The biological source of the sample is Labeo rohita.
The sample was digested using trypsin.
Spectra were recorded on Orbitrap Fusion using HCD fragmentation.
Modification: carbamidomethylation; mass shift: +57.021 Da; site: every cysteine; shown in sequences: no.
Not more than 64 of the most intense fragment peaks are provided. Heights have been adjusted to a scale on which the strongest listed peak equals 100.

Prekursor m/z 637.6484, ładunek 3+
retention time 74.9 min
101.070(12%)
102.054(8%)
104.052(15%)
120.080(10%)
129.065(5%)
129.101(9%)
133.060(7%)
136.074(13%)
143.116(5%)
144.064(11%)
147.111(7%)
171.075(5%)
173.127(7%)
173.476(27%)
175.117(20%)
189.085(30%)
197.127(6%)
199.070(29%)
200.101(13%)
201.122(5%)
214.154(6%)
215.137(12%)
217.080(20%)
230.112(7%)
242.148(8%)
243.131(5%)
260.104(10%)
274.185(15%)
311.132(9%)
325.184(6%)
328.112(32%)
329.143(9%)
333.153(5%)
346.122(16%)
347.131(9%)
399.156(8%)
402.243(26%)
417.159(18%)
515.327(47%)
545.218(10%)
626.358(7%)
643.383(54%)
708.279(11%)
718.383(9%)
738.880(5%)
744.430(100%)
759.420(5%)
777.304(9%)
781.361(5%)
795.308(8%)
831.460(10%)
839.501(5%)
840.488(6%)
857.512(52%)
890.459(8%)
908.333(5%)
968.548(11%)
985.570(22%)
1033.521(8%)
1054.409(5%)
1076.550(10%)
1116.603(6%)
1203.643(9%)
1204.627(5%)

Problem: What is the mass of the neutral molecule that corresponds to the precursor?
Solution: Multiplying (m/z − 1.00728) by 3 gives a neutral mass of 1909.923 Da.

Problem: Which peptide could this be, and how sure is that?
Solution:
1. DTEAQYSMQLTQLQVR (confidence 99%)

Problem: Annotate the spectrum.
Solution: y1+ = 175.117 | y2+ = 274.185 | y3+ = 402.243 | y4+ = 515.327 | y5+ = 643.383 | y6+ = 744.430 | y7+ = 857.512 | y8+ = 985.570 | y9+ = 1116.603 | y10+ = 1203.643 | b2+ = 217.080 | b3+ = 346.122 | b4+ = 417.159 | b5+ = 545.218 | b6+ = 708.279 | b7+ = 795.308 | b9+ = 1054.409 | y5-NH3+ = 626.358 | y7-H2O+ = 839.501 | y7-NH3+ = 840.488 | y8-NH3+ = 968.548 | y12-H2O++ = 738.880 | b2-H2O+ = 199.070 | b3-H2O+ = 328.112 | b7-H2O+ = 777.304 | b8-H2O+ = 908.333 | a2+ = 189.085 | int(LT-H2O) = 197.127 | int(AQ) = 200.101 | int(QL-CO) = 214.154 | int(LT) = 215.137 | int(TQ) = 230.112 | int(QL) = 242.148 | int(MQ) = 260.104 | int(EAQ-H2O) = 311.132 | int(EAQ) = 329.143 | imm Q = 101.070 | imm E = 102.054 | imm M = 104.052 | imm Y = 136.074

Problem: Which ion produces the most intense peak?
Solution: m/z 744.430 = y6+; the last 6 residues (TQLQVR), charge 1+.

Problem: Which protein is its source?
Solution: Type I cytoskeletal 50 kDa-like protein (ROHU_022149, A0A498MVR9), residues 402 to 417; it is shared, with other genes numbering 1.